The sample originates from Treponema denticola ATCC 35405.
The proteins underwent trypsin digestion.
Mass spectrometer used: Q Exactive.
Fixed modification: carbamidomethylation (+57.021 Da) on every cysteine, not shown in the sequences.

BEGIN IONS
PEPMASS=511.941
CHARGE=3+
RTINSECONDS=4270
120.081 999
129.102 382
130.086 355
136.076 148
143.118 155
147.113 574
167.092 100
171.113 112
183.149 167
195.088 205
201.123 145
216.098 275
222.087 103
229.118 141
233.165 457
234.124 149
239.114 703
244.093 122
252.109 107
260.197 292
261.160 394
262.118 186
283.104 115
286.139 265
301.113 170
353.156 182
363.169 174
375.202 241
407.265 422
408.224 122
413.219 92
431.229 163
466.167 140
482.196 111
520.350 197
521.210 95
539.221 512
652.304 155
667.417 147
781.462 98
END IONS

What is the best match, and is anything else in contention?
THNEGITNFIFIK
Confidence in the match: firm, 99%

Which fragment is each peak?
- 120.081: F immonium
- 129.102: y1-H2O
- 130.086: y1-NH3
- 143.118: internal GI-CO
- 147.113: y1
- 171.113: internal GI
- 216.098: internal TN
- 233.165: internal FI-CO
- 234.124: internal NF-CO
- 239.114: b2
- 244.093: internal NE
- 252.109: internal HN
- 260.197: y2
- 261.160: internal FI
- 262.118: internal NF
- 283.104: internal NEG-H2O
- 301.113: internal NEG
- 353.156: b3
- 363.169: internal TNF
- 375.202: internal NFI
- 407.265: y3
- 482.196: b4
- 520.350: y4
- 521.210: b5-H2O
- 539.221: b5
- 652.304: b6
- 667.417: y5
- 781.462: y6

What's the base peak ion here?
The peak at m/z 120.081 belongs to F immonium, i.e. the immonium ion of phenylalanine.

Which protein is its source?
Uncharacterized protein (TDE_0034, Q73RQ1), residues 107 to 119.

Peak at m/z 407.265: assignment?
The peak at m/z 407.265 is the ion y3, which here means the last 3 residues (FIK), charge 1+.

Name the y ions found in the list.
y1, y2, y3, y4, y5 and y6.